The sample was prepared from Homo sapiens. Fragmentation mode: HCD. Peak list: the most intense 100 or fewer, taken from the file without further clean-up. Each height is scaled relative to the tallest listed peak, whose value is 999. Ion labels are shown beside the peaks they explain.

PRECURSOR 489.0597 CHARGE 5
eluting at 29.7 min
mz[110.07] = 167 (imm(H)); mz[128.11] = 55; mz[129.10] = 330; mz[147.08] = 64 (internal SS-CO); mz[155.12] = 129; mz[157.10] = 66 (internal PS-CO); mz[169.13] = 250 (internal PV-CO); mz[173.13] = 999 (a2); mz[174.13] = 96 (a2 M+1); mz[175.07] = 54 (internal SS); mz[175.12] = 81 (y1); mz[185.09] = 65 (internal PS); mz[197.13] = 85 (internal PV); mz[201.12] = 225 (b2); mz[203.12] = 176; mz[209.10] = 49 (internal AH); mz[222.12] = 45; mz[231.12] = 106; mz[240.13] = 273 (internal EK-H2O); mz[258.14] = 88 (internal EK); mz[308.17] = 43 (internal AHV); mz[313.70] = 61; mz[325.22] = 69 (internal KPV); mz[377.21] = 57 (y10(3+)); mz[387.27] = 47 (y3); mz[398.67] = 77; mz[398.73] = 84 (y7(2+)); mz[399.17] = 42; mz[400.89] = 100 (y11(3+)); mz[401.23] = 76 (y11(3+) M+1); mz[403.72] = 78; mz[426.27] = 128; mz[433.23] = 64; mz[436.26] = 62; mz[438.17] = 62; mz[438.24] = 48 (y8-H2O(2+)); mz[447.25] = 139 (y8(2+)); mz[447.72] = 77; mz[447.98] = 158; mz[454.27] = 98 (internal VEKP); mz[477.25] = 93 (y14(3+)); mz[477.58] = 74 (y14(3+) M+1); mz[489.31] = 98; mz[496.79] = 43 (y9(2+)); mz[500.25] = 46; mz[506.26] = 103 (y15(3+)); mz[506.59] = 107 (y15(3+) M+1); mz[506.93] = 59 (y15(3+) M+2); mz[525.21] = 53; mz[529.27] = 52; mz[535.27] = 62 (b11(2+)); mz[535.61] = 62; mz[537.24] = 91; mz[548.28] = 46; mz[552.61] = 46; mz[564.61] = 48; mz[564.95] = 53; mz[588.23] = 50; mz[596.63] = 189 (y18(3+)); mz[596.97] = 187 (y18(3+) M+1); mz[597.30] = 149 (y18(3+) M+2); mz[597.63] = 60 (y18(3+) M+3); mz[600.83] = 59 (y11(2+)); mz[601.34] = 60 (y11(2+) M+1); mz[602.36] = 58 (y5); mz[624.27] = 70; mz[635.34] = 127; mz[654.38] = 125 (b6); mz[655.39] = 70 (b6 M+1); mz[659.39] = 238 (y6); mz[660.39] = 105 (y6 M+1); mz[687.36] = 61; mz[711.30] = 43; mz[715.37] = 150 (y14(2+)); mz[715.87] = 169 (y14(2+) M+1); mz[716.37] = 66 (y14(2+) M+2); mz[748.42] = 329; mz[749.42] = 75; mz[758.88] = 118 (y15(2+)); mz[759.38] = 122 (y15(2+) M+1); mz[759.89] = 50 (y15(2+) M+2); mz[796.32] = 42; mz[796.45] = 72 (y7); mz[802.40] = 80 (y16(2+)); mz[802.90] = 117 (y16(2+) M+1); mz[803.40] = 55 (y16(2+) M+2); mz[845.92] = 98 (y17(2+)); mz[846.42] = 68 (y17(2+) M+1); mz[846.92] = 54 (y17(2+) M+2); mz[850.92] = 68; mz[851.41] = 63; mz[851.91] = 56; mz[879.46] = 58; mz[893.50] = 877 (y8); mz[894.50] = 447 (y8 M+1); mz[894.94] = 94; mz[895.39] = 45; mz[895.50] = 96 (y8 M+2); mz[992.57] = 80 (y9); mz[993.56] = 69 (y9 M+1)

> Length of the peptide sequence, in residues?
Its length is 24 residues.

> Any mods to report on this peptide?
Modifications to report: none.

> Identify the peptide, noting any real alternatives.
1. TVEKPVPSSSGGDAHVPHGSQVIR | 99%

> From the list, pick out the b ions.
b2, b6 and b11.

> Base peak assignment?
The ion at m/z 173.13 is a2, corresponding to the first 2 residues (TV), charge 1+, minus CO.